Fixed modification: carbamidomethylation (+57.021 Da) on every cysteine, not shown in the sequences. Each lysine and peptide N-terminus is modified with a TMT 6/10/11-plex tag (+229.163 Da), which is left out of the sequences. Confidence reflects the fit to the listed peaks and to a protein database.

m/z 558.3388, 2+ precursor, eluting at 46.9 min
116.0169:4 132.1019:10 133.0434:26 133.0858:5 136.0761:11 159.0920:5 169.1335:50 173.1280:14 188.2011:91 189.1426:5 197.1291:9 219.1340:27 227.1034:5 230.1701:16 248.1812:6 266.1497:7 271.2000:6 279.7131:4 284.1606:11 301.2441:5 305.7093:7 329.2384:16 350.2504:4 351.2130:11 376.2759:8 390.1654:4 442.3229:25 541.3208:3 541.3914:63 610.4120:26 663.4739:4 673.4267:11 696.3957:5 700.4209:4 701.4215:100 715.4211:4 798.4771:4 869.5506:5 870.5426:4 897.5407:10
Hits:
* VLVCPVSI [firm]
Modifications: only the fixed ones
Chemical formula: C48[13C]4H91N10[15N]O13S
Theoretical neutral mass: 1114.6623 Da
Mass error: +0.7 ppm
Explained intensity: 62%
Cleavages seen: 7 of 7
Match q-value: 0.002
Protein's organism: Mus musculus
Measured neutral mass: 1114.663 Da
Ions assigned:
116.0169 4 unknown
132.1019 10 y_1
133.0434 26 immonium C(cam)
133.0858 5 unknown
136.0761 11 unknown
159.0920 5 unknown
169.1335 50 int PV-28
173.1280 14 unknown
188.2011 91 unknown
189.1426 5 unknown
197.1291 9 int PV
219.1340 27 y_2
227.1034 5 unknown
230.1701 16 tag ion
248.1812 6 unknown
266.1497 7 int PVS-18
271.2000 6 unknown
279.7131 4 unknown
284.1606 11 int PVS
301.2441 5 a_1
305.7093 7 unknown
329.2384 16 b_1
350.2504 4 unknown
351.2130 11 unknown
376.2759 8 unknown
390.1654 4 unknown
442.3229 25 b_2
541.3208 3 unknown
541.3914 63 b_3
610.4120 26 unknown
663.4739 4 unknown
673.4267 11 a_4
696.3957 5 unknown
700.4209 4 unknown
701.4215 100 b_4
715.4211 4 unknown
798.4771 4 b_5
869.5506 5 a_6
870.5426 4 unknown
897.5407 10 b_6

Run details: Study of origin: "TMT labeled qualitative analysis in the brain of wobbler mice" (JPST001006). organism=Mus musculus. Experimental condition: material: brain; tmt mix: wobbler and wild type; fraction: 5. Digestion was done with trypsin. Spectrometer: Q Exactive.